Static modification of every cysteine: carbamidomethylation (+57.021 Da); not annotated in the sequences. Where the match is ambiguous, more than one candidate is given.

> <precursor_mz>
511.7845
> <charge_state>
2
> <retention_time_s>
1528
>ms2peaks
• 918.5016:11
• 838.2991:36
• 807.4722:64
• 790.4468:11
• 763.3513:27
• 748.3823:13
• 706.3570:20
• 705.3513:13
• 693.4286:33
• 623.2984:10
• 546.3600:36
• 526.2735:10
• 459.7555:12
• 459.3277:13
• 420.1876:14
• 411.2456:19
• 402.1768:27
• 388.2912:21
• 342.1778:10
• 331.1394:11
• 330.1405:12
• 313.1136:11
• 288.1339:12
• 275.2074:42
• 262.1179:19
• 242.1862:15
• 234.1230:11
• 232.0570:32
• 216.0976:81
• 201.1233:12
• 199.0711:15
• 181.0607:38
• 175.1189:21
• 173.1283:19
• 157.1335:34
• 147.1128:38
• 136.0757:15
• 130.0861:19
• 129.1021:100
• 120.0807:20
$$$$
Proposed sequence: SQNFSALKK (0.99)
Modified residues: none; Molecular formula: C45H75N13O14; Calculated monoisotopic mass: 1021.5556 Da; Explained intensity: 61%; Source protein: Carboxypeptidase M (CPM, P14384); Protein positions: 382-390; Precursor neutral mass: 1021.554 Da; Residues whose order the peaks leave open: S1-Q2
Interpreted peaks:
- 120.0807: imm(F)
- 129.1021: y1-18
- 130.0861: y1-17
- 147.1128: y1
- 199.0711: b2-17
- 216.0976: b2
- 234.1230: int NF-28
- 242.1862: int LK
- 262.1179: int NF
- 275.2074: y2
- 313.1136: b3-17
- 330.1405: b3
- 388.2912: y3
- 420.1876: int NFSA
- 459.3277: y4
- 459.7555: y8-17^2
- 546.3600: y5
- 693.4286: y6
- 790.4468: y7-17
- 807.4722: y7
- 918.5016: y8-17

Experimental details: The material is from Homo sapiens. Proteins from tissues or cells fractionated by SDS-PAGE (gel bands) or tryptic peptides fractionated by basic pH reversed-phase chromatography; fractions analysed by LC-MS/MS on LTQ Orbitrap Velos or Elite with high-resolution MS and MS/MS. The sample: clinical group: histologically normal; time: adult; material: testis; extract: basic reversed-phase peptide fractionation; method: basic reversed-phase fractionation, LTQ Orbitrap Elite; fraction: 01. Proteins were subjected to digestion with trypsin. The fragmentation method was HCD.